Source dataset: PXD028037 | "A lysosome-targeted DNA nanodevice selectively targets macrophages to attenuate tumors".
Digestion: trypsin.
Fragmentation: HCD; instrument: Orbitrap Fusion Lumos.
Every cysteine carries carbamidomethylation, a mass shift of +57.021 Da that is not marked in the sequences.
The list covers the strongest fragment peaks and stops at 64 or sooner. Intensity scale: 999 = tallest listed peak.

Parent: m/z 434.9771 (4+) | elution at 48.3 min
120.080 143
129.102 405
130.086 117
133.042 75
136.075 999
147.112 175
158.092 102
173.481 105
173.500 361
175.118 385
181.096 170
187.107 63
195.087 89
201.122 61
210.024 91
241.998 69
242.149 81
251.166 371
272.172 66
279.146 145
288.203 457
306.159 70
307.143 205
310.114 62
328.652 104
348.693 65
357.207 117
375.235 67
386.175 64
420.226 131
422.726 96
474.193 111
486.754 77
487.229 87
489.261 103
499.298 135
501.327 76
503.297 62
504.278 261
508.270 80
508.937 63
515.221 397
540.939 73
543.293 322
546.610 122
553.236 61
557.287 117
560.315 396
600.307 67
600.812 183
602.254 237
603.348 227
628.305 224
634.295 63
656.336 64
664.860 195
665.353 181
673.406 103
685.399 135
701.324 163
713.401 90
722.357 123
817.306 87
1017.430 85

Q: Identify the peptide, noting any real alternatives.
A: VDGHKDIQMPDGIRR
Estimated confidence: very strong
Could also be: n/a

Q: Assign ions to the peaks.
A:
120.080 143 unassigned
129.102 405 unassigned
130.086 117 unassigned
133.042 75 unassigned
136.075 999 unassigned
147.112 175 unassigned
158.092 102 y1-NH3
173.481 105 unassigned
173.500 361 unassigned
175.118 385 y1
181.096 170 unassigned
187.107 63 a2
195.087 89 unassigned
201.122 61 unassigned
210.024 91 unassigned
241.998 69 unassigned
242.149 81 unassigned
251.166 371 y4(2+)
272.172 66 unassigned
279.146 145 unassigned
288.203 457 unassigned
306.159 70 unassigned
307.143 205 unassigned
310.114 62 DGH internal
328.652 104 unassigned
348.693 65 y6-NH3(2+)
357.207 117 y6(2+)
375.235 67 unassigned
386.175 64 unassigned
420.226 131 unassigned
422.726 96 y7(2+)
474.193 111 unassigned
486.754 77 y8(2+)
487.229 87 unassigned
489.261 103 y12(3+)
499.298 135 unassigned
501.327 76 y4
503.297 62 unassigned
504.278 261 unassigned
508.270 80 y13(3+)
508.937 63 unassigned
515.221 397 unassigned
540.939 73 unassigned
543.293 322 y9(2+)
546.610 122 y14(3+)
553.236 61 unassigned
557.287 117 unassigned
560.315 396 unassigned
600.307 67 unassigned
600.812 183 y10(2+)
602.254 237 unassigned
603.348 227 unassigned
628.305 224 unassigned
634.295 63 b6-H2O
656.336 64 y11-NH3(2+)
664.860 195 y11(2+)
665.353 181 unassigned
673.406 103 unassigned
685.399 135 unassigned
701.324 163 unassigned
713.401 90 y6
722.357 123 unassigned
817.306 87 unassigned
1017.430 85 unassigned

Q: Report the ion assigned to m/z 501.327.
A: The peak at m/z 501.327 is the ion y4, which here means the last 4 residues (GIRR), charge 1+.

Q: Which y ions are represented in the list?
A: y1, y4, y6, y7, y8, y9, y10, y11, y12, y13 and y14.

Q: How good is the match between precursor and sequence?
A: By calculation the m/z is 434.9770, which means an error of +0.3 ppm.

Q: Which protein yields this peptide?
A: Cytoplasmic dynein 1 heavy chain 1 (Dync1h1, Q9JHU4), residues 4286 to 4300.